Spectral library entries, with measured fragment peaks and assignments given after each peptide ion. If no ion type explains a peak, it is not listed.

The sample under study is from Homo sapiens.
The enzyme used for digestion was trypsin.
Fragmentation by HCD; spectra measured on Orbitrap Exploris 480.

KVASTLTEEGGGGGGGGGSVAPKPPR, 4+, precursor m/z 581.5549
369.224 , 999 (y3);
594.376 , 927 (y5);
540.305 , 758 (y12(2+));
682.858 , 634 (y17(2+));
511.790 , 617 (y11(2+));
568.814 , 598 (y13(2+));
597.319 , 562 (y14(2+));
175.119 , 556 (y1);
665.414 , 518 (y6);
575.284 , 440 (y20(3+));
483.279 , 420 (y10(2+));
625.832 , 383 (y15(2+));
654.845 , 283 (y16(2+) iso1);
747.373 , 280 (y18(2+));
830.458 , 267 (b8);
600.371 , 265 (b6);
560.292 , 227 (y13-NH3(2+));
654.346 , 220 (y16(2+));
141.102 , 216 (b3-H2O(2+));
172.072 , 211 (internal GGG);
701.416 , 210 (b7)
Chance of being right: 0.99

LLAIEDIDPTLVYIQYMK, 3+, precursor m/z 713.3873
845.421 , 999 (y6);
136.075 , 931 (imm. Y);
199.180 , 764 (a2);
227.175 , 709 (b2);
298.212 , 580 (b3);
944.488 , 551 (y7);
441.214 , 423 (y3);
682.360 , 411 (y5);
405.212 , 387 (internal YIQ);
569.275 , 380 (y4);
157.133 , 346 (internal LA-CO);
655.367 , 337 (b6);
883.468 , 323 (b8);
185.127 , 297 (internal LA);
1057.568 , 281 (y8);
129.102 , 264 (y1-H2O);
181.096 , 251 (internal PT-H2O);
147.113 , 250 (y1);
429.198 , 248 (internal AIED);
235.144 , 239 (internal VY-CO);
552.250 , 215 (y4-NH3);
242.149 , 208 (internal IQ);
201.124 , 194 (internal DI-CO);
768.449 , 186 (b7);
171.113 , 179 (internal PT-CO);
551.260 , 158 (y4-H2O);
278.153 , 156 (y2);
245.077 , 147 (internal ED);
1237.660 , 146 (y10-H2O);
243.134 , 136 (internal IE);
263.139 , 133 (internal VY);
130.086 , 130 (y1-NH3);
215.139 , 127 (internal TL);
411.292 , 124 (b4);
1063.566 , 124 (b10-H2O);
568.275 , 123 (internal YIQY);
1255.678 , 123 (y10);
229.118 , 119 (internal DI);
1158.619 , 112 (y9);
383.301 , 95 (a4);
312.189 , 95 (internal PTL);
294.180 , 92 (internal PTL-H2O);
314.172 , 91 (internal AIE);
865.463 , 88 (b8-H2O);
199.107 , 87 (internal PT)
Chance of being right: 0.99